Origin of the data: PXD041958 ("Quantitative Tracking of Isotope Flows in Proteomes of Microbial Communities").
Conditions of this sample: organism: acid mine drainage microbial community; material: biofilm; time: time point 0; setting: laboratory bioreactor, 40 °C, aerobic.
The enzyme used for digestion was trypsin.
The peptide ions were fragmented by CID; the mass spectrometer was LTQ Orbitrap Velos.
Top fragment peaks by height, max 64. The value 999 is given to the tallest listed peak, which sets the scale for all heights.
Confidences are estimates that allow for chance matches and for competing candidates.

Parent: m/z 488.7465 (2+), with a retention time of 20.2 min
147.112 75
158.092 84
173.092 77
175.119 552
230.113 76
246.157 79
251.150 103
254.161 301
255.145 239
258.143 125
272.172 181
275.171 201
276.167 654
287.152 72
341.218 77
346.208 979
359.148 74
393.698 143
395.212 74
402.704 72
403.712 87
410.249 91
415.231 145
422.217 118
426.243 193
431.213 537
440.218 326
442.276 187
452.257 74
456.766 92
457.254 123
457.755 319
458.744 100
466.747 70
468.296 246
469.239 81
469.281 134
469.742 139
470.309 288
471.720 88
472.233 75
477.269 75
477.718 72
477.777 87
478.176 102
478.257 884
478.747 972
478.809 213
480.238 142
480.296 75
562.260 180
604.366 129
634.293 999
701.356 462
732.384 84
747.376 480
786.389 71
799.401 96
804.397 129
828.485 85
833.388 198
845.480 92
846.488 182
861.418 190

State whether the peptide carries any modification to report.
No, there is none to report.

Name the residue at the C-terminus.
Proline (P)

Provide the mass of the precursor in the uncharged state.
Take the m/z, subtract 1.00728, multiply what remains by 2, and you get 975.478 Da.

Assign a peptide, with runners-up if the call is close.
FREEGKGGP
Probability correct: 0.95
Competing matches: none

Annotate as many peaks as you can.
173.092 (y2+) | 230.113 (y3+) | 287.152 (b2-NH3+) | 393.698 (b7-H2O++) | 402.704 (b7++) | 415.231 (y5+) | 431.213 (b8++) | 562.260 (b4+) | 747.376 (b6+) | 786.389 (b7-H2O+) | 804.397 (b7+) | 861.418 (b8+)

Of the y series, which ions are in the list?
y2, y3 and y5.

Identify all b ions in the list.
b4, b6, b7 and b8.

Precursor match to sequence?
The error is +1.1 ppm, given a calculated m/z of 488.7460.

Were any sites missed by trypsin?
Cleavage did not occur after R2 and K6; the total is 2.